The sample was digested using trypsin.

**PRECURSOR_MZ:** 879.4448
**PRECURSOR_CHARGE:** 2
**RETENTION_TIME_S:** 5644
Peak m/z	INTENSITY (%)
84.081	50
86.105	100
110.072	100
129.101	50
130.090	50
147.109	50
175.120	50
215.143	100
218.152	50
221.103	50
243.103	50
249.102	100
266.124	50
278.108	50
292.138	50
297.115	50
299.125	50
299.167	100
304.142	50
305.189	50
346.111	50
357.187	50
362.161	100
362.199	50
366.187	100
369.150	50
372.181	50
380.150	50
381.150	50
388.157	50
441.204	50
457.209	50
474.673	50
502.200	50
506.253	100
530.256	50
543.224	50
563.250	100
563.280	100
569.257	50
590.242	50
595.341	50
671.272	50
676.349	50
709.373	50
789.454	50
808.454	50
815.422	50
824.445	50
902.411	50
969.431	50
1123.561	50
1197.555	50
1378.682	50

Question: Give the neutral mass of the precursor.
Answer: 1756.875 Da. Working: subtract the proton mass 1.00728 from the m/z, then multiply by 2.

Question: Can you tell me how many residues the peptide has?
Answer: The peptide has 17 residues.

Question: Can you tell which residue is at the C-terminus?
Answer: Lysine, symbol K.

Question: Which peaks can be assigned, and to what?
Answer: 147.109 y1 +K, 218.152 y2 +A, 305.189 y3 +S, 362.199 y4 +G, 506.253 y6 +SG, 563.280 y7 +G, 676.349 y8 +L, 789.454 y9 +I, 1378.682 y14, 266.124 b2 +HQ, 380.150 b3 +N, 543.224 b4 +Y, 671.272 b5 +Q, 969.431 b8 +NAL, 129.101 y1-H2O, 130.090 y1-NH3, 249.102 b2-NH3, 362.161 b3-H2O, 299.167 int(NAL), 84.081 K-NH3 immonium, 110.072 H immonium

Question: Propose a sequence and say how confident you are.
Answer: HQNYQNALILGSGGSAK
How sure: almost certain

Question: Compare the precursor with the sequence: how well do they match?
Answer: Against the calculated m/z of 879.4501, the error is -6.0 ppm.

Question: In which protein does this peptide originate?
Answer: shikimate dehydrogenase (NADP(+)) (EC518_06430, A0A438XNF6, Helicobacter pylori), residues 74 to 90; the same sequence is also encoded elsewhere (other genes: 1).

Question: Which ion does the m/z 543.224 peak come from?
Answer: The peak at m/z 543.224 belongs to b4, i.e. the first 4 residues (HQNY), charge 1+.